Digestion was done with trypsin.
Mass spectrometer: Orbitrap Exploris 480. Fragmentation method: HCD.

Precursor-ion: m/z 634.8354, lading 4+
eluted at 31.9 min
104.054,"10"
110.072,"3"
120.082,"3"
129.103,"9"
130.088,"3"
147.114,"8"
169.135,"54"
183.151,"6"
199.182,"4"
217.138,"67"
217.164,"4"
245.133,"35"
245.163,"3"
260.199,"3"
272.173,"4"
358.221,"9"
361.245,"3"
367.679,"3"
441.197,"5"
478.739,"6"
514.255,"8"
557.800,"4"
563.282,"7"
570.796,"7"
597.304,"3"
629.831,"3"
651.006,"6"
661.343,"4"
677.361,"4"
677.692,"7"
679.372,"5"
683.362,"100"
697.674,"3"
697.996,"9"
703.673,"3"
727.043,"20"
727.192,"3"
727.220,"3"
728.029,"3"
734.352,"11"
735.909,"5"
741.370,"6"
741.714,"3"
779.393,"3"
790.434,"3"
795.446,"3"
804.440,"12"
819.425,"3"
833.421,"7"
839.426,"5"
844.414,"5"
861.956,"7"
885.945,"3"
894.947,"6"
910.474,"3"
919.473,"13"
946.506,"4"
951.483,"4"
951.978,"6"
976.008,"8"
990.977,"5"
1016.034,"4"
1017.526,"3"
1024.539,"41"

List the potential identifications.
LMLMPLDDHLVHRGDGVFETLK (confidence 99%)

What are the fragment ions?
147.11 y1, 260.20 y2, 361.25 y3, 629.83 y11++, 679.37 y12++, 735.91 y13++, 804.44 y14++, 861.96 y15++, 919.47 y16++, 976.01 y17++, 651.01 y17+++, 1024.54 y18++, 683.36 y18+++, 727.04 y19+++, 245.13 b2, 358.22 b3, 129.10 y1-H2O, 130.09 y1-NH3, 795.45 y14-H2O++, 910.47 y16-H2O++, 1016.03 y18-NH3++, 217.14 a2, 104.05 imm M, 110.07 imm H, 120.08 imm F

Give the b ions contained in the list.
b2 and b3.

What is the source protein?
4-amino-4-deoxychorismate lyase (C3Y92_13555, A0A4P6HLW6, Solidesulfovibrio carbinolicus), residues 42 to 63.

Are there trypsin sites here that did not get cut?
1, namely after R13.

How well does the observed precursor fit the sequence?
m/z (calc) = 634.8317; error = +5.8 ppm.